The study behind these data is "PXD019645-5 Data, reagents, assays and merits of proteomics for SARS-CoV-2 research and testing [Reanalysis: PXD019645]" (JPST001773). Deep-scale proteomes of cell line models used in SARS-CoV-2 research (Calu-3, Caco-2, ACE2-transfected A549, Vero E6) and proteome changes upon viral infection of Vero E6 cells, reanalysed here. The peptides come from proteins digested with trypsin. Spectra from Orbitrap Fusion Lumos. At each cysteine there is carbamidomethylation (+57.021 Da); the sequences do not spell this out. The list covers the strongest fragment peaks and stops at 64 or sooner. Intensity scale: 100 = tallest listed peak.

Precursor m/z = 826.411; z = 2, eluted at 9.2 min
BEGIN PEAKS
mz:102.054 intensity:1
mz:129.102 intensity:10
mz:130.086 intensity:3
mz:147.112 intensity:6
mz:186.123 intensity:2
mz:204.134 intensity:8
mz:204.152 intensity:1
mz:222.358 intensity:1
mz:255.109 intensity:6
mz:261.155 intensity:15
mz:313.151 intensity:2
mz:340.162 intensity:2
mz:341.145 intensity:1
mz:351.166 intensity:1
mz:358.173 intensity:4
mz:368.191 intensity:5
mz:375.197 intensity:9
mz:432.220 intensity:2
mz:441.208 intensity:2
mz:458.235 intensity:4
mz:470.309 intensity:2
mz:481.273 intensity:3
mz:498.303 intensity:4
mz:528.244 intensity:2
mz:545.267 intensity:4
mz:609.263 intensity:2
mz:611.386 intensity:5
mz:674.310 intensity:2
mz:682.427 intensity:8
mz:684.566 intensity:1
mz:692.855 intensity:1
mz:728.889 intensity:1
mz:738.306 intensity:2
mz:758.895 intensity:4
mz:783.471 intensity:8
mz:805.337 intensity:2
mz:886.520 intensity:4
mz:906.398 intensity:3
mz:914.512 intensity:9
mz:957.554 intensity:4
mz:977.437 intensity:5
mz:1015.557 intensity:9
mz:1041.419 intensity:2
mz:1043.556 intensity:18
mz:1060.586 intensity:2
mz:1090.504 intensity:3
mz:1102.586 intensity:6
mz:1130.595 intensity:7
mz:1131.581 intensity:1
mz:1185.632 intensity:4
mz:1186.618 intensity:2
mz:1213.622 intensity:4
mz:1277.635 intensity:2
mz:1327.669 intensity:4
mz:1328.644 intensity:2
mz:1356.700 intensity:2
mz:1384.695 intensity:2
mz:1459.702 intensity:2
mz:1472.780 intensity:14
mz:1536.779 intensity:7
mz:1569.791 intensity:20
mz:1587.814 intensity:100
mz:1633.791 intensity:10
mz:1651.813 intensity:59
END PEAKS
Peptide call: DRLLLATMESM[+15.9949]NGGK (prob. 0.99)
Modifications: oxidation on M11
Intensity explained: 60%
Bonds covered: 12 of 14
Order not fixed by the main ion series: R2-L4
Marked peaks: 102.054: E immonium | 129.102: y1-H2O | 130.086: y1-NH3 | 147.112: y1 | 186.123: y2-H2O | 204.134: y2 | 255.109: b2-NH3 | 261.155: y3 | 358.173: y4-NH3 | 368.191: b3-NH3 | 375.197: y4 | 458.235: y5-CH4SO | 470.309: a4 | 481.273: b4-NH3 | 498.303: b4 | 545.267: y6-CH4SO | 609.263: y6 | 611.386: b5 | 674.310: y7-CH4SO | 682.427: b6 | 738.306: y7 | 783.471: b7 | 886.520: a8 | 906.398: y9-CH4SO | 914.512: b8 | 977.437: y10-CH4SO | 1015.557: a9 | 1041.419: y10 | 1043.556: b9 | 1102.586: a10 | 1130.595: b10 | 1213.622: b11-CH4SO | 1277.635: b11 | 1327.669: b12-CH4SO | 1384.695: b13-CH4SO | 1472.780: y14-CH4SO | 1536.779: y14 | 1651.813: precursor